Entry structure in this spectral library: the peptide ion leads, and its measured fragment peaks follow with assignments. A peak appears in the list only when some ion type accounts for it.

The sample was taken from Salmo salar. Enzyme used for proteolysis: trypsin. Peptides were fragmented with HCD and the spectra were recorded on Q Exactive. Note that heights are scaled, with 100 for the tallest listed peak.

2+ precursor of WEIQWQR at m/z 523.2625
101.071:15.3 "immonium Q"
159.091:100.0 "immonium W"
175.119:40.7 "y1"
242.149:10.0 "int(IQ)"
286.150:12.2 "y2-NH3"
288.134:22.5 "a2"
303.178:10.5 "y2"
316.129:37.4 "b2"
472.229:8.1 "y3-NH3"
489.256:31.0 "y3"
600.287:9.1 "y4-NH3"
617.315:38.0 "y4"
730.398:79.2 "y5"
841.426:10.8 "y6-H2O"
859.439:45.2 "y6"
Reliability: firm

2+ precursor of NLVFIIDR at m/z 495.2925
120.081:16.2 "immonium F"
158.092:3.4 "y1-NH3"
175.119:47.8 "y1"
200.139:100.0 "a2"
219.149:6.3 "int(VF-CO)"
228.134:38.9 "b2"
233.164:7.7 "int(FI-CO)"
247.144:7.3 "int(VF)"
261.159:6.5 "int(FI)"
273.118:6.7 "y2-NH3"
290.146:4.2 "y2"
309.191:3.7 "b3-H2O"
310.174:4.3 "b3-NH3"
327.203:22.8 "b3"
360.229:4.9 "int(LVF)"
386.205:5.3 "y3-NH3"
403.231:11.5 "y3"
516.314:17.3 "y4"
663.382:63.8 "y5"
762.450:52.0 "y6"
Reliability: firm

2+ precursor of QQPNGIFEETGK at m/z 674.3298
101.071:33.0 "a1"
120.081:16.3 "immonium F"
129.102:39.9 "y1-H2O"
130.086:13.3 "y1-NH3"
147.113:28.3 "y1"
184.108:11.0 "int(PN-CO)"
204.134:31.6 "y2"
212.102:53.2 "int(PN)"
239.113:100.0 "b2-H2O"
240.097:65.9 "b2-NH3"
257.123:47.7 "b2"
269.124:28.7 "int(PNG)"
277.118:11.5 "int(FE)"
305.182:42.8 "y3"
382.207:14.2 "int(PNGI)"
406.161:11.2 "int(FEE)"
416.214:14.0 "y4-H2O"
434.224:23.1 "y4"
508.213:12.7 "b5-NH3"
546.275:23.4 "y10^2"
563.267:20.9 "y5"
665.823:16.1 "parent-NH3^2"
710.332:54.6 "y6"
880.445:25.0 "y8"
994.478:15.9 "y9"
1074.506:13.2 "y10-NH3"
1091.536:67.3 "y10"
Reliability: firm

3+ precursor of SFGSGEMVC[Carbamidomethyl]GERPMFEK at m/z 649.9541
102.056:2.8 "immonium E"
104.053:2.3 "immonium M"
120.081:26.7 "immonium F"
129.103:8.8 "y1-H2O"
130.087:6.4 "y1-NH3"
133.043:2.6 "immonium C(cam)"
145.061:3.0 "int(GS)"
147.113:7.6 "y1"
159.076:1.9 "int(GE-CO)"
187.072:5.1 "int(GE)"
205.097:1.9 "int(FG)"
207.113:100.0 "a2"
233.096:1.6 "int(EM-CO)"
235.108:12.0 "b2"
258.145:3.6 "y2-H2O"
261.090:2.8 "int(EM)"
274.103:2.5 "int(SGE)"
276.156:2.9 "y2"
292.129:3.5 "b3"
318.112:2.7 "int(GEM)"
331.125:1.8 "int(GSGE)"
577.258:3.2 "y9^2"
626.794:2.7 "y10^2"
692.318:4.6 "y11^2"
785.347:3.3 "y13^2"
828.857:1.8 "y14^2"
848.367:2.7 "y15-H2O^2"
848.858:1.7 "y15-NH3^2"
857.377:9.8 "y15^2"
993.480:5.0 "y8"
1153.510:9.7 "y9"
1252.585:3.7 "y10"
Reliability: firm